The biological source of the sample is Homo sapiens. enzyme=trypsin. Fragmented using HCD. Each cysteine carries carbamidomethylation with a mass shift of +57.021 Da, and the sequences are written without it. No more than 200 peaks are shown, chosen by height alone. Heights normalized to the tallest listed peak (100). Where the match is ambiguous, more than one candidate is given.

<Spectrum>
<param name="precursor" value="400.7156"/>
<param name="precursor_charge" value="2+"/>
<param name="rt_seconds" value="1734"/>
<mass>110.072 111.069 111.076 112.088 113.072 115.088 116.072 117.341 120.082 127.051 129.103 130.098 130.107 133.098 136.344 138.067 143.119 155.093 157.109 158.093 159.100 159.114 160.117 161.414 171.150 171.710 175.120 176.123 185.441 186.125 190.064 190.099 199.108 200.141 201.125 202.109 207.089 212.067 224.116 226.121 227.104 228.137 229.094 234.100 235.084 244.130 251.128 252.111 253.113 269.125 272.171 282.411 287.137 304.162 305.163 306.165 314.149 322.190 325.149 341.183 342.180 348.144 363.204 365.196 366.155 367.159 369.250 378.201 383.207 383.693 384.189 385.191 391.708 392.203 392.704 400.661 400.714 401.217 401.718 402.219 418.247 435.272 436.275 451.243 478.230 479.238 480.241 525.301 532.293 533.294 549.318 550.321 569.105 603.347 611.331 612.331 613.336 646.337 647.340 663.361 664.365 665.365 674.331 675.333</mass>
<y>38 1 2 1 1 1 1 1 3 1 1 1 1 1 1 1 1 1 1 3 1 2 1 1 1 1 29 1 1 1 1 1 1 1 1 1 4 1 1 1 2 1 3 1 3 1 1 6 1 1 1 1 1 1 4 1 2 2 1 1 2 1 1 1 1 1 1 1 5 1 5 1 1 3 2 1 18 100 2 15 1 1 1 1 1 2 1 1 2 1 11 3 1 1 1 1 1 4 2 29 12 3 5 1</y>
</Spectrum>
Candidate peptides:
* HNNIFR (98%)
Formula: C35H53N13O9
Share of listed intensity explained: 54%
Backbone bonds with an ion: 5 of 5
Protein match: Calmodulin-lysine N-methyltransferase (CAMKMT, Q7Z624)
Residues: 141-146
Neutral mass: 799.417 Da
Order not fixed by the main ion series: none
Peak identities:
110.072,H immonium
111.076,H immonium M+1
112.088,R-NH3 immonium
120.082,F immonium
157.109,y1-H2O+
158.093,y1-NH3+
175.120,y1+
176.123,y1+ M+1
200.141,internal-NI-CO
224.116,a2+
228.137,internal-NI
229.094,internal-NN
234.100,b2-H2O+
235.084,b2-NH3+
252.111,b2+
253.113,b2+ M+1
305.163,y2-NH3+
306.165,y2-NH3+ M+1
322.190,y2+
342.180,internal-NNI
348.144,b3-H2O+
366.155,b3+
367.159,b3+ M+1
391.708,parent-H2O++
392.203,parent-NH3++
392.704,parent-NH3++ M+1
400.714,parent++
418.247,y3-NH3+
435.272,y3+
436.275,y3+ M+1
451.243,a4+
479.238,b4+
480.241,b4+ M+1
532.293,y4-NH3+
533.294,y4-NH3+ M+1
549.318,y4+
550.321,y4+ M+1
646.337,y5-NH3+
647.340,y5-NH3+ M+1
663.361,y5+
664.365,y5+ M+1
665.365,y5+ M+2